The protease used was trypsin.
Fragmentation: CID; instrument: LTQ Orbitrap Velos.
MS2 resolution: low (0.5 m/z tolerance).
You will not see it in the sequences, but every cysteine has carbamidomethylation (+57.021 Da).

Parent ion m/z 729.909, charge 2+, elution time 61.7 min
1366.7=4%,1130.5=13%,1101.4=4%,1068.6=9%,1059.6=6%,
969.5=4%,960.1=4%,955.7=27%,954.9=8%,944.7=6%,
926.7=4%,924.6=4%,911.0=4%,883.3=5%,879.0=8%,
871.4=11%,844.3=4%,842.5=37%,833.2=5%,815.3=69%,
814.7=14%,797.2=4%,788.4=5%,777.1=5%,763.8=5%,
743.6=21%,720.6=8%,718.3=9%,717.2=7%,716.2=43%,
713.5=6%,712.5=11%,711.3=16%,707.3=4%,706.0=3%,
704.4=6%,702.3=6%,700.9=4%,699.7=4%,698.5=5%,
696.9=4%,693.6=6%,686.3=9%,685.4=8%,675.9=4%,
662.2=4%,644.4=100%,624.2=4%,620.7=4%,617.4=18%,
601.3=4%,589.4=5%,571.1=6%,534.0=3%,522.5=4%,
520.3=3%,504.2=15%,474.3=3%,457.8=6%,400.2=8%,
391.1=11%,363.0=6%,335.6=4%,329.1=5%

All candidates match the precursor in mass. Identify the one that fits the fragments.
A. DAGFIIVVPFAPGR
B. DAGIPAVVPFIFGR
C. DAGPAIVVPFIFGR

Option: A; peptide: DAGFIIVVPFAPGR. Matched b and y ion counts: 14 for A, 1 for B and 1 for C.

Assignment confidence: very strong, 99%
Peak assignments: 329.1 (y3) | 363.0 (a4) | 391.1 (b4) | 400.2 (y4) | 504.2 (b5) | 589.4 (a6) | 617.4 (b6) | 644.4 (y6) | 716.2 (b7) | 717.2 (b7 isotope) | 720.6 (parent-H2O++) | 743.6 (y7) | 815.3 (b8) | 842.5 (y8) | 955.7 (y9) | 1059.6 (b10) | 1068.6 (y10) | 1130.5 (b11)